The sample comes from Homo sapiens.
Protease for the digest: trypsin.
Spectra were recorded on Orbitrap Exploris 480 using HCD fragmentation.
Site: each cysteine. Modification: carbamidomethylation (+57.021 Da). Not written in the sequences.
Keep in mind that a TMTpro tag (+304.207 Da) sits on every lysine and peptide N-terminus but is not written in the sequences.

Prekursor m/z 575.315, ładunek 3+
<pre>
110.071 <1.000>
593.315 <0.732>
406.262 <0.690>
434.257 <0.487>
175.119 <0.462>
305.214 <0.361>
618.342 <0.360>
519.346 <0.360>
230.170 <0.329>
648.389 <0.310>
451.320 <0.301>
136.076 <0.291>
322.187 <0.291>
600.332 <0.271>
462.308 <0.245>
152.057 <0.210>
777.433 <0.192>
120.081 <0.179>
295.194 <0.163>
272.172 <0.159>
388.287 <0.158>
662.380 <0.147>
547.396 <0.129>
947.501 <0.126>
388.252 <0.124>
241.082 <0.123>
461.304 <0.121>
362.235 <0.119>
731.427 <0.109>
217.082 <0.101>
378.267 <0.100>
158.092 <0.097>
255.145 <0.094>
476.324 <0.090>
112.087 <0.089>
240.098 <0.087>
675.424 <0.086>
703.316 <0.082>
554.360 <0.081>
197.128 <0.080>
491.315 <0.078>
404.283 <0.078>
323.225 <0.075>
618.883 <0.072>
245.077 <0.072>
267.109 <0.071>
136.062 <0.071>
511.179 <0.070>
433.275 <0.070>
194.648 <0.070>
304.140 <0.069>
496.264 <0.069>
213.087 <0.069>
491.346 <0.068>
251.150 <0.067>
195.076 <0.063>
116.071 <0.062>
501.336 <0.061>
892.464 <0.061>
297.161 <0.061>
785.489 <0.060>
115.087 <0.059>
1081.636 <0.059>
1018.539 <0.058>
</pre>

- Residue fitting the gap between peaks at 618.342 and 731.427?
  The spacing comes out at 113.085. That corresponds to leucine or isoleucine (L/I), residue mass 113.084.

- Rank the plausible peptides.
  EPSLTDAIPSHPR
Conf.: secure, 99%
Alternatives: n/a

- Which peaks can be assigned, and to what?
  110.071 is immonium H, 593.315 is y5, 406.262 is a1, 434.257 is b1, 175.119 is y1, 305.214 is intact tag, 618.342 is b3, 600.332 is b3-H2O, 777.433 is y7, 272.172 is y2, 947.501 is b6, 731.427 is b4, 217.082 is int(TD), 158.092 is y1-NH3, 255.145 is y2-NH3, 112.087 is immonium R-NH3, 496.264 is y4, 892.464 is y8, 297.161 is y5++, 1018.539 is b7